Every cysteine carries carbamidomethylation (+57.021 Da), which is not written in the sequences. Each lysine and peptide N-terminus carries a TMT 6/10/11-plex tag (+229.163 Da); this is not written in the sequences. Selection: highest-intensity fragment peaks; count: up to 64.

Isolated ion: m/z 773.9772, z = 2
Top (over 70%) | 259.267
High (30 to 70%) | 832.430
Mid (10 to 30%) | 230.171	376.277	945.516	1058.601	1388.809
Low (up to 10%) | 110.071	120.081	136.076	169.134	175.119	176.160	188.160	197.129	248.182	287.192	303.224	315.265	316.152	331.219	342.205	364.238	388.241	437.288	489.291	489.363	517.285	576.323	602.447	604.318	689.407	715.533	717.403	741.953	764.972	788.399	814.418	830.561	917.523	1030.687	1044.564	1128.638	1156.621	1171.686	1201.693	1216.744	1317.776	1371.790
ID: TGESLDLLIK
Estimated probability: 99%
Runners-up: n/a
Modifications: only the fixed ones; Theoretical neutral mass: 1545.9384 Da; Precursor mass error: +1.0 ppm; Explained intensity: 53%; Cleavages seen: 9 of 9; Protein match: SpoIVB peptidase (spoIVB, P17896); Location: 175-184; Taxon: Bacillus subtilis; Precursor neutral mass: 1545.940 Da
Annotation: 230.171 -> tag ion, 303.224 -> a1, 316.152 -> internal SLD, 331.219 -> b1, 342.205 -> internal LDL, 376.277 -> y1, 388.241 -> b2, 489.291 -> a3, 489.363 -> y2, 517.285 -> b3, 576.323 -> a4, 602.447 -> y3, 604.318 -> b4, 689.407 -> a5, 715.533 -> y4, 717.403 -> b5, 764.972 -> parent-H2O++, 814.418 -> b6-H2O, 830.561 -> y5, 832.430 -> b6, 917.523 -> a7, 945.516 -> b7, 1030.687 -> y7, 1058.601 -> b8, 1171.686 -> b9, 1216.744 -> y9

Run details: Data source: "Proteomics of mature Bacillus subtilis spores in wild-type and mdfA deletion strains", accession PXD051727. organism=Bacillus subtilis PY79. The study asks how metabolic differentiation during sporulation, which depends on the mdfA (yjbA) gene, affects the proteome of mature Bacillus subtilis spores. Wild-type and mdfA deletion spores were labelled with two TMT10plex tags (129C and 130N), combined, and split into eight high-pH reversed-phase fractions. The sample: strain: PY79; material: mature spores; extract: high pH reversed-phase peptide fraction; fraction: 4. The peptides result from digestion with trypsin. What were the spectra measured on? Orbitrap Fusion.